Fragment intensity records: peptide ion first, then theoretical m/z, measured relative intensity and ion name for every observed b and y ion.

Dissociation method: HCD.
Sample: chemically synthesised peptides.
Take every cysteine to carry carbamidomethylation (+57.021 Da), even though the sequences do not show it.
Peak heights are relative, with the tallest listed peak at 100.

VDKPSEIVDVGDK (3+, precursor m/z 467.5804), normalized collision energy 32
147.113	19	y1
215.103	22	b2
262.140	16	y2
316.666	4	y6++
319.161	58	y3
328.666	5	b6++
343.198	4	b3
385.208	4	b7++
418.230	79	y4
527.282	3	b5
529.772	20	y10++
533.257	100	y5
593.819	8	y11++
632.325	67	y6
651.333	8	y12++
656.325	52	b6
745.409	12	y7
769.409	28	b7
874.452	3	y8
961.484	6	y9
983.504	2	b9
1058.536	21	y10

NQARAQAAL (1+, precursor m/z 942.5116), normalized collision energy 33
243.109	92	b2
314.146	51	b3
470.247	100	b4
541.284	50	b5
629.373	26	y6
669.343	21	b6
700.410	26	y7
740.380	23	b7
811.417	65	b8
828.469	23	y8

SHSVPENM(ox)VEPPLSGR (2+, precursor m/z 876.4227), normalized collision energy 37
175.119	3	y1
225.098	100	b2
232.140	2	y2
312.130	64	b3
319.172	5	y3
411.199	10	b4
432.257	1	y4
529.309	4	y5
626.362	93	y6
671.327	2	y12++
755.405	10	y7
854.473	7	y8
1115.551	3	y10
1341.647	21	y12
1440.715	2	y13

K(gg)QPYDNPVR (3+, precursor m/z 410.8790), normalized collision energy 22
175.119	16	y1
186.106	3	b2++
186.124	44	y3++
234.632	6	b3++
243.145	9	y4++
274.187	16	y2
371.204	37	b2
371.240	89	y3
373.677	15	b5++
382.190	4	y6++
430.717	100	y7++
468.257	11	b3
485.283	41	y4
600.310	65	y5
631.320	10	b4
746.347	30	b5
763.373	21	y6
860.426	27	y7

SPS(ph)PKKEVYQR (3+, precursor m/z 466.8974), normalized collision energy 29
175.119	17	y1
185.092	28	b2
303.178	17	y2
411.727	12	y6++
417.691	5	b7++
466.241	82	y3
467.226	100	b8++
524.301	63	y8++
565.309	36	y4
607.800	16	y9++
656.326	5	y10++
694.352	28	y5
822.447	21	y6

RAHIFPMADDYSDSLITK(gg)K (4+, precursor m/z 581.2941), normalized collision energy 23
147.113	8	y1
239.648	8	b4++
302.195	10	y4++
313.182	37	b5++
358.737	5	y5++
361.708	5	b6++
365.204	10	b3
389.251	11	y2
402.253	5	y6++
427.229	5	b7++
439.873	5	b11+++
459.766	6	y7++
462.747	5	b8++
468.884	5	b12+++
478.288	24	b4
490.298	69	y3
503.282	10	y8++
520.261	4	b9++
536.237	10	b14+++
566.607	40	y14+++
577.774	61	b10++
584.814	6	y9++
603.382	100	y4
611.626	5	b16+++
625.357	51	b5
645.309	7	b17+++
659.306	26	b11++
699.841	5	y11++
702.822	17	b12++
716.466	21	y5
735.360	8	y12++
760.335	40	b13++
803.499	13	y6
803.851	57	b14++
849.406	61	y14++
860.393	15	b15++
918.525	6	y7
1005.557	7	y8

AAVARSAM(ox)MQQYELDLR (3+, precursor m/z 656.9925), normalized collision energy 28
143.081	19	b2
175.119	9	y1
242.150	12	b3
288.203	65	y2
313.187	2	b4
314.182	2	b7++
387.700	27	b8++
403.230	16	y3
404.714	6	y6++
453.220	9	b9++
468.743	2	y7++
469.288	9	b5
516.314	27	y4
517.250	16	b10++
532.772	1	y8++
556.320	5	b6
581.279	29	b11++
598.292	4	y9++
627.357	21	b7
645.357	57	y5
662.810	7	b12++
774.393	59	b8
808.420	100	y6
828.895	6	y13++
864.414	27	y14++
897.929	1	b16++
905.433	52	b9
913.948	34	y15++
936.479	67	y7
949.467	5	y16++
1033.492	27	b10
1064.537	14	y8
1161.550	12	b11
1195.578	5	y9